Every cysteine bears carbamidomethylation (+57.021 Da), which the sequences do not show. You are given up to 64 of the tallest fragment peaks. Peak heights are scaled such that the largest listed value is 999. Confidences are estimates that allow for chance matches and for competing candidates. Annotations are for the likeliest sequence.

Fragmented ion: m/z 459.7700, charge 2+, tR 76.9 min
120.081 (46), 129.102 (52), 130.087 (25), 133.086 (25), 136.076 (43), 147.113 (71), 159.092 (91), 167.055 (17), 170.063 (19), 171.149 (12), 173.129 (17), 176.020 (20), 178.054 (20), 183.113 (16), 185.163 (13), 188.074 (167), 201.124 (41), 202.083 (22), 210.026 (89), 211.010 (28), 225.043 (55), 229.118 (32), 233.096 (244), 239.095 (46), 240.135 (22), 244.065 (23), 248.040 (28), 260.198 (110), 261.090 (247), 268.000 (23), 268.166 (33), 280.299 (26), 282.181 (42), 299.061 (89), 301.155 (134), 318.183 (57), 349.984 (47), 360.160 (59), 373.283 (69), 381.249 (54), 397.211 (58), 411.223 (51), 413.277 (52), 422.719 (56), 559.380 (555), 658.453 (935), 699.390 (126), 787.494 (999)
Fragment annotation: 147.113: y1, 260.198: y2, 373.283: y3, 559.380: y5, 787.494: y7, 360.160: b3, 129.102: y1-H2O, 130.087: y1-NH3, 413.277: internal SVLL
Peptide call: MLDSVLLK [fairly confident]
Precursor mass error: -0.2 ppm
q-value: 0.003
Protein match: Son of sevenless homolog 2 (SOS2, Q07890)
Position in protein: 551-558
Order not shown by the fragments: L2-D3, S4-V5

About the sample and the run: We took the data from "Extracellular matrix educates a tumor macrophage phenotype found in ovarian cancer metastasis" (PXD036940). The sample under study is from Homo sapiens. Sample details: clinical group: ovarian cancer metastasis; extract: ECM enrichment, urea solubilization, trypsin digest. Digest: trypsin. Spectra from Q Exactive.